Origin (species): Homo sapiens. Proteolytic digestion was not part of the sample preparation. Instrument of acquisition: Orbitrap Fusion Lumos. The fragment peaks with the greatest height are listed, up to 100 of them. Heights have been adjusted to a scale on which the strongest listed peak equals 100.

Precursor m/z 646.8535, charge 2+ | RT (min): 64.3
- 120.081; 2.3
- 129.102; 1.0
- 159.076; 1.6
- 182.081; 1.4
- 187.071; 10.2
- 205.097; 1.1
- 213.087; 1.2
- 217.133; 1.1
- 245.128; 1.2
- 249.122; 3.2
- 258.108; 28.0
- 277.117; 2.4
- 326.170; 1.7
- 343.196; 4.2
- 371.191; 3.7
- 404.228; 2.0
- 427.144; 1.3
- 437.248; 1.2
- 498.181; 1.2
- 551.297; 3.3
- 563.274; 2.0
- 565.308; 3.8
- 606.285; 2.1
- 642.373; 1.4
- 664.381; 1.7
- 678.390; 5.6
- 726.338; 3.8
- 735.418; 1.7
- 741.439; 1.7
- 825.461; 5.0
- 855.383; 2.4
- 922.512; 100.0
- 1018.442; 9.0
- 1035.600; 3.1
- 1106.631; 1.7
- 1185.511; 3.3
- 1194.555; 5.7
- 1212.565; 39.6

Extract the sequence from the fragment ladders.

The precursor, m/z 646.8535 with charge state 2+, has neutral mass 1291.692 Da.

Stepping through the y ions from the C-terminus, beginning from water plus a proton (19.018):
y1 182.081: +163.063 = Y
y3 437.248: +255.167 = a gap consistent with R + V
y4 565.308: +128.060 = Q
y5 678.390: +113.082 = L/I
y6 825.461: +147.071 = F
y7 922.512: +97.051 = P
y8 1035.600: +113.088 = L/I
y9 1106.631: +71.031 = A
Intact peptide (MH+) less the final y ion: 186.07 = a gap consistent with W, or A + D, or E + G

Reading from the N-terminal end, the b series starts at a proton (1.007):
b? 187.071: +186.064 = a gap consistent with W, or A + D, or E + G
b? 258.108: +71.037 = A
b? 371.191: +113.083 = L/I

Partial sequence: [186.064]ALPFLQ[255.167]Y. Any L could be I.

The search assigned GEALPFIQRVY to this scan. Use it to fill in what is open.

Gap 186.064 -> GE (186.064)
Gap 255.167 -> RV (255.170)
Its calculated mass is 1291.692 Da, and the precursor gives 1291.692.

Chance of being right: 99%
Fragment matches:
ion	m/z
y(1)	182.081
y(3)	437.248
y(4)	565.308
y(5)	678.390
y(6)	825.461
y(7)	922.512
y(8)	1035.600
y(9)	1106.631
b(2)	187.071
b(3)	258.108
b(4)	371.191
a(2)	159.076
a(4)	343.196
internal-PF-CO	217.133
internal-PF	245.128
internal-PFIQR	642.373
internal-PFIQRV	741.439
immonium F	120.081
Further peaks fit a co-eluting peptide: FEYEYAMRW, charge 2, m/z 647.78; its peaks: y(1) 205.097, b(2) 277.117, y(4) 563.274, y(5) 726.338, y(6) 855.383, y(7) 1018.442